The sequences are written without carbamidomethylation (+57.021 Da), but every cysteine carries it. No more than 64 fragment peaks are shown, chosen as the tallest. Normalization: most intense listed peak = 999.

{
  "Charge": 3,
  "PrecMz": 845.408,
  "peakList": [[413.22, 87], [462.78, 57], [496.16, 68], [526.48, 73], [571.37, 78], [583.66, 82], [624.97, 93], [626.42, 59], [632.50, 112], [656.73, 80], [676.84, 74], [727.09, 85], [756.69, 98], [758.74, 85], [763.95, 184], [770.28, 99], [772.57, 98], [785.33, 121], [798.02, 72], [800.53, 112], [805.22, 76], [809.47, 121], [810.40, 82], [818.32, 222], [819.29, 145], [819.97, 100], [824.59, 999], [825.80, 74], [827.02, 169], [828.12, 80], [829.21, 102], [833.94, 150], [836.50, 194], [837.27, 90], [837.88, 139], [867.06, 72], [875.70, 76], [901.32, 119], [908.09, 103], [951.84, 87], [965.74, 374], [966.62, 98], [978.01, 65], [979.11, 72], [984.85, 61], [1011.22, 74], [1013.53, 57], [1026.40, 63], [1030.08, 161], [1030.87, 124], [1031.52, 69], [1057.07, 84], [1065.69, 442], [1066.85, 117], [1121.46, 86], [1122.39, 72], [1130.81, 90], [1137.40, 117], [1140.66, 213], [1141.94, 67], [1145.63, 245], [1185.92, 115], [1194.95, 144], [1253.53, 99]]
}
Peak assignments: y3 = 413.22, y4 = 526.48, b11-H2O 2+ = 632.50, y11 2+ = 676.84, y13 2+ = 770.28, y6 = 785.33, b15 2+ = 875.70, y15 2+ = 908.09, y16 2+ = 965.74, y8 = 1026.40, y17 2+ = 1030.08, y18 2+ = 1065.69, y9 = 1140.66, y19 2+ = 1145.63, b20 2+ = 1194.95, y10 = 1253.53
Hits: {"M(ox)PCAEDYLSVVLNQLCVLHEK": "likely, 65%", "MP(ox)CAEDYLSVVLNQLCVLHEK": "long shot, 30%"}
From protein: Albumin (ALB, P02768); Observed mass: 2533.202 Da

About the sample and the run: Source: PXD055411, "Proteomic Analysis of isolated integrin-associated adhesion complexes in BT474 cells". The sample comes from Homo sapiens. The sample: strain: BT474; material: isolated integrin-associated adhesion complexes. The instrument was LTQ FT. The fragment scans are low resolution (about ±0.5 m/z).